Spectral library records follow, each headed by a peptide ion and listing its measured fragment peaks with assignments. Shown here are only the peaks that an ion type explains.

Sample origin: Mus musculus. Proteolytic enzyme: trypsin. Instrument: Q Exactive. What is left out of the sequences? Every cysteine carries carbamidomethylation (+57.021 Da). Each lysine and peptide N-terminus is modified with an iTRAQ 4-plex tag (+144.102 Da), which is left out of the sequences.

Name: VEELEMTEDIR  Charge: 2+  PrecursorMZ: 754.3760
288.203 [999] = y2
175.119 [341] = y1
145.108 [279] = tag ion
502.263 [273] = b3
744.390 [165] = b5
1264.570 [139] = y10
1006.487 [115] = y8
615.349 [114] = b4
244.177 [95] = b1
764.362 [88] = y6
373.220 [81] = b2
271.176 [81] = y2-NH3
216.182 [78] = a1
158.092 [77] = y1-NH3
893.404 [76] = y7
1135.530 [74] = y9
474.268 [54] = a3
346.123 [47] = TED internal
403.229 [43] = y3
1246.560 [36] = y10-H2O
How sure: 0.99